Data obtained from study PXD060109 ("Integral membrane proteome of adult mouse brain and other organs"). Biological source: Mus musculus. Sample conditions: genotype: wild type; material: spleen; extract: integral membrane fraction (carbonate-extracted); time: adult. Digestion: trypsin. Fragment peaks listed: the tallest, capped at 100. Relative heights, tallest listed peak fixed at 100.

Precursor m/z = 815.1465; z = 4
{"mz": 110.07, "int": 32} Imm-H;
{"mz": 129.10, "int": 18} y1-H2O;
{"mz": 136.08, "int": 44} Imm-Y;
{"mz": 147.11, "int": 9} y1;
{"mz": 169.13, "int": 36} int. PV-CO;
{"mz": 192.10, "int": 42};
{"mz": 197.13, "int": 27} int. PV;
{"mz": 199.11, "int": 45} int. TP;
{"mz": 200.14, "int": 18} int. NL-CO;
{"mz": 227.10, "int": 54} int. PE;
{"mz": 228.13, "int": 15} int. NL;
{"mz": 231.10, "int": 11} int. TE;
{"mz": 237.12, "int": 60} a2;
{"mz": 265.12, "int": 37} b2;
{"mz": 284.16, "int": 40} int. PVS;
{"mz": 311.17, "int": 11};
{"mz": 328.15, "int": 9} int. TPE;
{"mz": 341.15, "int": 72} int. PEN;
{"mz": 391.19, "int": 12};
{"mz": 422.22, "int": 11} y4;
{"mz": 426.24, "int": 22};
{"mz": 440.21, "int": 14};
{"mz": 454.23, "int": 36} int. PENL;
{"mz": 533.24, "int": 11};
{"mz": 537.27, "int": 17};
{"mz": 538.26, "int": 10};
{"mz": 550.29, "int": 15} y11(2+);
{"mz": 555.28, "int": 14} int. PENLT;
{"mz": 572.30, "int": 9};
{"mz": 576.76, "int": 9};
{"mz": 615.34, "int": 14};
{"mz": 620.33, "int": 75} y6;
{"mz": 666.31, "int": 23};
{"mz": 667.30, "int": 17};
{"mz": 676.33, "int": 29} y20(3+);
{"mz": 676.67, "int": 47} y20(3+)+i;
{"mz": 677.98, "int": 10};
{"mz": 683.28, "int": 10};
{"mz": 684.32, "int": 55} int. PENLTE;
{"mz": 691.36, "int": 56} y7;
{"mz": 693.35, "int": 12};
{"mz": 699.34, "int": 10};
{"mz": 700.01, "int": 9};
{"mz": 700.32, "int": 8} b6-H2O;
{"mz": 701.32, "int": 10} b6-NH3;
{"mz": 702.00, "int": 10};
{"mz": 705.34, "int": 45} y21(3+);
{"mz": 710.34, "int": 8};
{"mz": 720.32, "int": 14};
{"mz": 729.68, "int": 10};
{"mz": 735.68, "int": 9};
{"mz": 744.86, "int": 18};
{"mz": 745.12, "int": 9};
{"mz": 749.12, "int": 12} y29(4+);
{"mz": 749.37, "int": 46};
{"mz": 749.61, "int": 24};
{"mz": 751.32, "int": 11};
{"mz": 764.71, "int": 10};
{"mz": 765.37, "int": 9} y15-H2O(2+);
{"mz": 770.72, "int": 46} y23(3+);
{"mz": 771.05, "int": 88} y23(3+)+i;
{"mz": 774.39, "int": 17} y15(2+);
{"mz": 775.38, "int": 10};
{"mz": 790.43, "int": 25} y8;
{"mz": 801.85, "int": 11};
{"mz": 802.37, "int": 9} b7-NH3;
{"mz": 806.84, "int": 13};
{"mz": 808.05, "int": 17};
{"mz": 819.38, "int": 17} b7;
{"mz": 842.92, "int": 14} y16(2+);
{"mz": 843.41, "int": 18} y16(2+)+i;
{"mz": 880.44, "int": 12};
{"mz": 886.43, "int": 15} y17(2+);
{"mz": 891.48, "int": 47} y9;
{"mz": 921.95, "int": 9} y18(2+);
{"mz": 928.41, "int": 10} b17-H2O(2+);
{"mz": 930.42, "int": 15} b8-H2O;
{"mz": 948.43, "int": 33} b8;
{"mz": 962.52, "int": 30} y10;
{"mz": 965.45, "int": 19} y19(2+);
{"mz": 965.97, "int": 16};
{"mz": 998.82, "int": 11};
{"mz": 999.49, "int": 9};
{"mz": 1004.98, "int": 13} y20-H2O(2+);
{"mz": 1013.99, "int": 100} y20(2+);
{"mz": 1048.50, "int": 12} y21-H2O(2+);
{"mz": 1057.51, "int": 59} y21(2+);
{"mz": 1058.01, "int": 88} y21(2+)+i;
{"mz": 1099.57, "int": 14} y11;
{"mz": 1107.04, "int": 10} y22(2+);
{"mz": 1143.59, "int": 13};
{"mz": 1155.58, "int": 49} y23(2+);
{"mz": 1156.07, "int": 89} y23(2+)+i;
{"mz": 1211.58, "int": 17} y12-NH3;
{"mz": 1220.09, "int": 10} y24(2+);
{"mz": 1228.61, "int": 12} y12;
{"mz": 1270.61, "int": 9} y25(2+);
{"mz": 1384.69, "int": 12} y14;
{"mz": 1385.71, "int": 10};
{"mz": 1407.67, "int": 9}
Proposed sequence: YTPENLTEPVSPSASHYGVEHATVAPTSSTK
Match probability: 0.99
Molecular formula: C142H217N37O51 | Theoretical neutral mass: 3256.5524 Da | Precursor error: +1.4 ppm | From protein: Tyrosine-protein kinase Yes (Yes1, Q04736) | Location: 16-46 | Taxon: Mus musculus | Observed mass: 3256.557 Da | Stretches of unproven order: Y1-T2, P3-L6, G18-V19, P26-T27, S28-T30